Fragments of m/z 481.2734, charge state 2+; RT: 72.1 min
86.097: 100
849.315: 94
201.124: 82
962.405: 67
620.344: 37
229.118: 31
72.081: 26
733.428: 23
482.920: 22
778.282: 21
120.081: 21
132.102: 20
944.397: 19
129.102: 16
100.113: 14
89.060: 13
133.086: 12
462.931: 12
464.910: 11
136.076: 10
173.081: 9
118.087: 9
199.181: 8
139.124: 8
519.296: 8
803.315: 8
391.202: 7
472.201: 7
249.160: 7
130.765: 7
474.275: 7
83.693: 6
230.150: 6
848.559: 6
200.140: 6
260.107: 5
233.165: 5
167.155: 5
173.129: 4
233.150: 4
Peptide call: DLITKMQL, 99%
Formula: C42H76N10O13S
Calculated monoisotopic mass: 960.5314 Da
Protein: A-kinase anchor protein 9 (AKAP9, Q99996)
Protein's organism: Homo sapiens
Stretches of unproven order: D1-L2, M6-Q7
Identified fragments: [(86.097, "immonium L/I"), (132.102, "y1"), (201.124, "a2"), (229.118, "b2"), (391.202, "y3"), (474.275, "internal-ITKM"), (519.296, "y4"), (620.344, "y5"), (733.428, "y6")]

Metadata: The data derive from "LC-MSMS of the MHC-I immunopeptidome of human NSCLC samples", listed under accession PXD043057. The sample was sourced from Homo sapiens. Sample details: material: lung tumor tissue; clinical group: non-small cell lung carcinoma; extract: MHC class I immunoprecipitation (W6/32), eluted peptides. Sample preparation did not include digestion with a protease. MS/MS acquired on orbitrap.